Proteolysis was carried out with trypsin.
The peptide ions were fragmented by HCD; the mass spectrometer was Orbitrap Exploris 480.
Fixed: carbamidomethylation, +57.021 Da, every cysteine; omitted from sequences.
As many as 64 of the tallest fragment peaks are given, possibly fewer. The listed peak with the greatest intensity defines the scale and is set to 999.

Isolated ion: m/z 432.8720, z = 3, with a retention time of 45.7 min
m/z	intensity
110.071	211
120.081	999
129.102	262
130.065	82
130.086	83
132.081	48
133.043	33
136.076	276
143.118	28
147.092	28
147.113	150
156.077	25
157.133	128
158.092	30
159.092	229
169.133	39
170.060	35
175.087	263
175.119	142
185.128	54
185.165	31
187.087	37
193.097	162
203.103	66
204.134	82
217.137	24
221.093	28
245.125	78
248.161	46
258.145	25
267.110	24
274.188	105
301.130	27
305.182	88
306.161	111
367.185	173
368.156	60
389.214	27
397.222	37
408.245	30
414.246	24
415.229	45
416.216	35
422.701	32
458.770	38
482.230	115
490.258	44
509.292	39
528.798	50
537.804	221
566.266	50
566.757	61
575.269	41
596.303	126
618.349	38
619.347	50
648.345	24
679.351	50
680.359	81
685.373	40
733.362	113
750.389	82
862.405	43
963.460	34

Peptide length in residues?
The peptide has 10 residues.

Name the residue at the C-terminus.
It is lysine (K).

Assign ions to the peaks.
110.071 H immonium, 120.081 F immonium, 129.102 y1-H2O, 130.086 y1-NH3, 136.076 Y immonium, 147.113 y1, 159.092 W immonium, 204.134 y2, 267.110 internal EH, 301.130 internal HY, 305.182 y3, 306.161 a2, 367.185 y6^2, 368.156 internal TEH, 415.229 y4-H2O, 416.216 y4-NH3, 422.701 y7-H2O^2, 482.230 y8^2, 566.266 y9-H2O^2, 575.269 y9^2, 596.303 y5, 733.362 y6, 862.405 y7, 963.460 y8

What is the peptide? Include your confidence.
FWTEHYQTGK
Est. probability: 0.99

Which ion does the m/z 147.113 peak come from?
That's y1 at m/z 147.113, in other words the last residue (K), charge 1+.

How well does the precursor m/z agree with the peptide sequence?
With a calculated m/z of 432.8718, the error comes to +0.5 ppm.

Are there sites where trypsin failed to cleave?
Zero missed sites.

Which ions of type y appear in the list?
y1, y2, y3, y5, y6, y7, y8 and y9.